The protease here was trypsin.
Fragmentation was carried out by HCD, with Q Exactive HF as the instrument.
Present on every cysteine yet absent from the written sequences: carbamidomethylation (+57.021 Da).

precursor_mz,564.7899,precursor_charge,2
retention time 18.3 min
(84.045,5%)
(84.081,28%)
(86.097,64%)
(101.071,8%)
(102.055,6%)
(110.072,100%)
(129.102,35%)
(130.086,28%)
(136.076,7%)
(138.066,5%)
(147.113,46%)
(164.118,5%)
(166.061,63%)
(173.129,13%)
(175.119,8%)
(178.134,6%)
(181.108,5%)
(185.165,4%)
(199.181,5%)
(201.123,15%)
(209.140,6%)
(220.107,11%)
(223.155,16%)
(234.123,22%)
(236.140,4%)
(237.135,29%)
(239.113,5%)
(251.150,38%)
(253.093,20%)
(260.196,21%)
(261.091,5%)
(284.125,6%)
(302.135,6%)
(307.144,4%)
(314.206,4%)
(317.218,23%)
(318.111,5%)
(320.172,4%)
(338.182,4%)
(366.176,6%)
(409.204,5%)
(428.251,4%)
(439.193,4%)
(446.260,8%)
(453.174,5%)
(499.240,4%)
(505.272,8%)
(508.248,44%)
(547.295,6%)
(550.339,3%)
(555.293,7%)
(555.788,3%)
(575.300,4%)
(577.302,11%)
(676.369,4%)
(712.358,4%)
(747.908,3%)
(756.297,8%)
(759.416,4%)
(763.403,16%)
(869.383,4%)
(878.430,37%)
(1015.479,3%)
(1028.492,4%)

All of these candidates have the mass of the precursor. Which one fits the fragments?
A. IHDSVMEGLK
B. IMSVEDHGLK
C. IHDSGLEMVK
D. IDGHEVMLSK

A, which is IHDSVMEGLK. For the b and y ions, the match counts are 13 for A, 6 for B, 8 for C and 3 for D.

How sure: 99%
Annotated peaks: y(1) = 147.113; y(2) = 260.196; y(3) = 317.218; y(4) = 446.260; y(5) = 577.302; y(6) = 676.369; y(7) = 763.403; y(8) = 878.430; y(9) = 1015.479; y(9)++ = 508.248; b(2) = 251.150; b(3) = 366.176; b(8) = 869.383; y(1)-H2O = 129.102; y(1)-NH3 = 130.086; y(4)-H2O = 428.251; y(9)-H2O++ = 499.240; a(2) = 223.155; a(3) = 338.182; parent-H2O++ = 555.788; int(HD) = 253.093; int(ME) = 261.091; int(DSV-H2O) = 284.125; int(DSV) = 302.135; int(MEG) = 318.111; int(HDSV) = 439.193; imm E-H2O = 84.045; imm K-NH3 = 84.081; imm L/I = 86.097; imm E = 102.055; imm H = 110.072